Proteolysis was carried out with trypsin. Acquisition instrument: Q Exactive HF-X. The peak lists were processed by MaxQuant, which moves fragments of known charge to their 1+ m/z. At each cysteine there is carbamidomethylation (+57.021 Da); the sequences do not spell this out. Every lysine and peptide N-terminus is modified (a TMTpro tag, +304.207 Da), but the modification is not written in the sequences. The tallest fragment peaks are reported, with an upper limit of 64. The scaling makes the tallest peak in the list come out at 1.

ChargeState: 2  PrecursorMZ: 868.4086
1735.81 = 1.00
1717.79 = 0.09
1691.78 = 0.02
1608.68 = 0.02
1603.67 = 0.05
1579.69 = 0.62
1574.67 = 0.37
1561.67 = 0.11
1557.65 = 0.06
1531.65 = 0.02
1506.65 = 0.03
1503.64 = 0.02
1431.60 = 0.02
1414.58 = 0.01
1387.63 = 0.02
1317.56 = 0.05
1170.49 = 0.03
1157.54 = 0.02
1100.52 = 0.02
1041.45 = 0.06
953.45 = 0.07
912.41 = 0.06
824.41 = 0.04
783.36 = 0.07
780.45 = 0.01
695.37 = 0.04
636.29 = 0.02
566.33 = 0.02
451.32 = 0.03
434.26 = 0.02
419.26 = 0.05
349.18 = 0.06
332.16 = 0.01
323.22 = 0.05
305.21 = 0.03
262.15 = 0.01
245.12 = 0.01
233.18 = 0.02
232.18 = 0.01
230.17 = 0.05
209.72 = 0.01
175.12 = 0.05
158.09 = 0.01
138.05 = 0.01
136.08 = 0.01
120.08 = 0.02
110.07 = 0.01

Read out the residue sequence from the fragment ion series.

The precursor's neutral mass is 1734.803 Da, given m/z 868.4086 and charge 2+.

y ladder (C-terminus first), start = water + proton (19.018):
y1 175.12: +156.10 = R
y2 262.15: +87.03 = S
y3 349.18: +87.03 = S
y(n) 636.29: +287.11 = perhaps T + W (order unknown)
y(n) 783.36: +147.07 = F
y(n) 912.41: +129.05 = E
y(n) 1041.45: +129.04 = E
y(n) 1170.49: +129.04 = E
y(n) 1317.56: +147.07 = F
How far from the last y ion to MH+? 418.25 = N with the terminal +304.21

We read the b series from the N-terminus, starting from a proton (1.007):
b1 419.26: +418.25 = N with the terminal +304.21
b2 566.33: +147.07 = F
b3 695.37: +129.04 = E
b4 824.41: +129.04 = E
b5 953.45: +129.04 = E
b6 1100.52: +147.07 = F
b7 1157.54: +57.02 = G
b9 1387.63: +230.09 = perhaps E + T, or M + V (order unknown)
How far from the last b ion to MH+ minus water? 330.17 = a gap, not read here

Sequence with mass gaps: NFEEEFG<230.09>SSR.

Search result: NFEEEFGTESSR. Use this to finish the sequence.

The gap of 230.09 is TE, calculated 230.090.
Total: 1734.802 Da calculated, 1734.803 Da from the precursor.

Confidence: 99%
Interpreted peaks:
- imm(F), 120.08
- y1-NH3, 158.09
- y1, 175.12
- y2-NH3, 245.12
- y2, 262.15
- intact tag, 305.21
- y3-NH3, 332.16
- y3, 349.18
- b1, 419.26
- b2, 566.33
- y6, 636.29
- b3, 695.37
- y7, 783.36
- b4, 824.41
- y8, 912.41
- b5, 953.45
- y9, 1041.45
- b6, 1100.52
- b7, 1157.54
- y10, 1170.49
- y11, 1317.56
- b9, 1387.63
- precursor, 1735.81